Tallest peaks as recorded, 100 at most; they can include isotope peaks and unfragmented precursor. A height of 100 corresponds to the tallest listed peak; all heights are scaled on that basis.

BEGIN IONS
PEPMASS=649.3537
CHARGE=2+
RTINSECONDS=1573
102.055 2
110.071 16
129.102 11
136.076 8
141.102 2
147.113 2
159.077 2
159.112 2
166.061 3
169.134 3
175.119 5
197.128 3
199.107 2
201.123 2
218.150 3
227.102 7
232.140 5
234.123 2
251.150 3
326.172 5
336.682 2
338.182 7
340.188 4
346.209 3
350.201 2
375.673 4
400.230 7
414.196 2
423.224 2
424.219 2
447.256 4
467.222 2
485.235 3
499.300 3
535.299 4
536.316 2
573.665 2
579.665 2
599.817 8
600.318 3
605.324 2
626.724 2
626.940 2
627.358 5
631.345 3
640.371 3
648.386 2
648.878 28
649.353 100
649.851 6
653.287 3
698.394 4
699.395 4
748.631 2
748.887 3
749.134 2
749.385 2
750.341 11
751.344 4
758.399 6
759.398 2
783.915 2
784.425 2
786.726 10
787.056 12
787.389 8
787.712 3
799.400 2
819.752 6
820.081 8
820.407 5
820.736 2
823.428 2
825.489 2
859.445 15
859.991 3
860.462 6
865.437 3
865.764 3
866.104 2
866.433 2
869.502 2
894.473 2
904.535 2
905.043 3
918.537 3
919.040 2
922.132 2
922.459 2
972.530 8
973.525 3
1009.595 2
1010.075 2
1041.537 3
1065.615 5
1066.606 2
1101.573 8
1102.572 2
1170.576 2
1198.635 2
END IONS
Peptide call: VPEITMQVPAGR, very high, 99%
Precursor mass error: +5.3 ppm
Cleavages seen: 10 of 11
Taxon: Akkermansia muciniphila
Stretches of unproven order: P9-A10
Peak labels: 175.119 (y(1)), 232.140 (y(2)), 400.230 (y(4)), 499.300 (y(5)), 627.358 (y(6)), 758.399 (y(7)), 859.445 (y(8)), 972.530 (y(9)), 1101.573 (y(10)), 1198.635 (y(11)), 599.817 (y(11)²⁺), 197.128 (b(2)), 326.172 (b(3)), 799.400 (b(7)), 169.134 (a(2)), 649.353 (precursor²⁺), 340.188 (int(PEI)), 102.055 (E immonium), 600.318 (y(11)²⁺+i), 649.851 (precursor²⁺+i), 759.398 (y(7)+i), 973.525 (y(9)+i), 1102.572 (y(10)+i)

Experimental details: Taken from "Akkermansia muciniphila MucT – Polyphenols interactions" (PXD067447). The sample is from Akkermansia muciniphila ATCC BAA-835. Conditions of this sample: strain: MucT (ATCC BAA-835); material: cells; medium: basal medium; treatment: vehicle control; time: 21 h. Peptides were generated by digestion with trypsin. Acquisition: HCD on Orbitrap Exploris 480.